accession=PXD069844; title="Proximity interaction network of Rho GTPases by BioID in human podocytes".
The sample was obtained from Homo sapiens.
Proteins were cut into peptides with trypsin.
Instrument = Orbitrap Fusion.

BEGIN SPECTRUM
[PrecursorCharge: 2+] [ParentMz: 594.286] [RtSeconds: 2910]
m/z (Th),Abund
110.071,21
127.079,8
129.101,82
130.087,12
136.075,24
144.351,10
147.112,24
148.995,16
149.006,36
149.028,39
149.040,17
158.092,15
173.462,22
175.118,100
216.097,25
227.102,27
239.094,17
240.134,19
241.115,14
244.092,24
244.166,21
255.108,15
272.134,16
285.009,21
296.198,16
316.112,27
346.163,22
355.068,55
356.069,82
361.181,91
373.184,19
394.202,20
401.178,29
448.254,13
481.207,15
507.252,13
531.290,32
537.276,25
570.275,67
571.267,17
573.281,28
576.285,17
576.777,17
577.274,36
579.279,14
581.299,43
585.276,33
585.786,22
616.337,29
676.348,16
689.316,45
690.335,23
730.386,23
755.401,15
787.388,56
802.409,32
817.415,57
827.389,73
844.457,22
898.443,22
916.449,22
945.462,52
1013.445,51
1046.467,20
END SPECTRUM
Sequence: (fo)-SREPLTDADR (prob. 0.65) / S(fo)REPLTDADR (prob. 0.20)
Source protein: Immunoglobulin-like domain-containing receptor 2 (ILDR2, Q71H61)
Taxon: Homo sapiens
Precursor neutral mass: 1186.557 Da
What each peak is, assuming the first: 158.092 -> y1-NH3; 175.118 -> y1; 255.108 -> b2-NH3; 272.134 -> b2; 361.181 -> y3; 373.184 -> a3; 394.202 -> y7 2+; 401.178 -> b3; 481.207 -> b4-NH3; 585.276 -> p-H2O 2+; 690.335 -> y6; 787.388 -> y7; 827.389 -> b7; 898.443 -> b8; 916.449 -> y8; 1013.445 -> b9